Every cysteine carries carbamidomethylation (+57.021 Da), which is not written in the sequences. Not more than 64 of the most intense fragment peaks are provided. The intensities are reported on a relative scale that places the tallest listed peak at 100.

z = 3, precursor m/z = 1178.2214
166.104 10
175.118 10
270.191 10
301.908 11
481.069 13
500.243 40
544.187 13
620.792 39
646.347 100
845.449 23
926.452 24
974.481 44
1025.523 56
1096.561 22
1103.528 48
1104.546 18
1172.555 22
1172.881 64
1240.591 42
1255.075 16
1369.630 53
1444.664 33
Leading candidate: LRDDSPELVAGQTSYEMATVEHEEAQPVSSTR - 90%
Modified residues: none; Mass error: +0.0 ppm; Matched intensity: 84%; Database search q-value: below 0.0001; Protein match: Ribonuclease E (rne, Q9HZM8); Position in protein: 485-516; Precursor neutral mass: 3531.642 Da; Residues the ladder does not order: L1-R2, S5-L8, G11-V20, A25-Q26, P27-T31
Ion assignments: {"175.118": "y1", "646.347": "y6", "845.449": "y8", "974.481": "y9", "1103.528": "y10", "1240.591": "y11", "620.792": "y11 2+", "1369.630": "y12", "270.191": "b2", "500.243": "b4", "926.452": "b8", "1025.523": "b9", "1096.561": "b10", "1172.555": "prec-NH3 3+", "1172.881": "prec-NH3 3+ M+1"}

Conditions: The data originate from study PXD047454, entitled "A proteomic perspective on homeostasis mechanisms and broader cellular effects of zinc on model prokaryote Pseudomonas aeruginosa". The sample is from Pseudomonas aeruginosa PAO1. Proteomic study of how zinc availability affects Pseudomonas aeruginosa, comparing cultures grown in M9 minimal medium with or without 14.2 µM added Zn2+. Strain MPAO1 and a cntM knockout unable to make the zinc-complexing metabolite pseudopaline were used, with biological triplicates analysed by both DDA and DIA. Digest: trypsin. Instrument: Q Exactive.